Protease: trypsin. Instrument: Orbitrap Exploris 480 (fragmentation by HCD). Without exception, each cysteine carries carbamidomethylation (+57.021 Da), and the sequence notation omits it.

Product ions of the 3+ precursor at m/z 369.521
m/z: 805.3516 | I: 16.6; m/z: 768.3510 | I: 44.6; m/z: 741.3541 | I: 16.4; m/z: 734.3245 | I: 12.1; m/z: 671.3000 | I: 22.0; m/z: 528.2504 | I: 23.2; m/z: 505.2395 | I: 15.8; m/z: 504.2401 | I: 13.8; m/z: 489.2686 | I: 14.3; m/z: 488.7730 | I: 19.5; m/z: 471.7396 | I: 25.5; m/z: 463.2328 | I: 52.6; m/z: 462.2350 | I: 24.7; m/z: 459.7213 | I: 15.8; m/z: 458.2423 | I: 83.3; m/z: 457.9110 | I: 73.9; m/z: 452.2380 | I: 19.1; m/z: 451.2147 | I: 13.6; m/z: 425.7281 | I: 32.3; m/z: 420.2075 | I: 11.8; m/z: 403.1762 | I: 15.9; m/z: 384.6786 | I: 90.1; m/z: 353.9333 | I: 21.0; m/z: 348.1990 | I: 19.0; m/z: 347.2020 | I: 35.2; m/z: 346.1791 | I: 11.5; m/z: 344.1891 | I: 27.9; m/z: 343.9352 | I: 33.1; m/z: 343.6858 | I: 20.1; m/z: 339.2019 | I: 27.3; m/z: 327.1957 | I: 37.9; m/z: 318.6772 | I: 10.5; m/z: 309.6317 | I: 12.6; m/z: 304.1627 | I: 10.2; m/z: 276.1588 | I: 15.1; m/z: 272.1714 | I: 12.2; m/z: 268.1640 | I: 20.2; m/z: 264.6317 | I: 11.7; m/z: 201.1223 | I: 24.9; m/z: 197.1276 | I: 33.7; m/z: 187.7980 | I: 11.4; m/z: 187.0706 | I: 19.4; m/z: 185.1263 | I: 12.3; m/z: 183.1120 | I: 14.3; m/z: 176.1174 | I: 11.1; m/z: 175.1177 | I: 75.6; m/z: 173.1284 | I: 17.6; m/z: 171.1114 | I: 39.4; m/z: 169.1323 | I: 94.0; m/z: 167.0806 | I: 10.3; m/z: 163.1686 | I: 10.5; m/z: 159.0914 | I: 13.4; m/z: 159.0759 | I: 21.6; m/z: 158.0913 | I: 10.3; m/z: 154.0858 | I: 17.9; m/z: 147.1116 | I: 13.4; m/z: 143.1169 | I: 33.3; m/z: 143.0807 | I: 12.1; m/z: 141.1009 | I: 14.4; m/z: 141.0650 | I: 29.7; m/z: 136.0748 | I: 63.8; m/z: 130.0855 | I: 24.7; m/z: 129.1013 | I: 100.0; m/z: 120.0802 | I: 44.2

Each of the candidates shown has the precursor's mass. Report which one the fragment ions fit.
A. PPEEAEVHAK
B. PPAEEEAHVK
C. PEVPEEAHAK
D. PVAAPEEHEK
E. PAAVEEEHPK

(D)

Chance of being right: 99%
Assigned peaks: y1-H2O = 129.1013 | y1-NH3 = 130.0855 | y1 = 147.1116 | a2 = 169.1323 | b2 = 197.1276 | b3 = 268.1640 | y2 = 276.1588 | b4 = 339.2019 | y6++ = 384.6786 | y5 = 671.3000 | y6 = 768.3510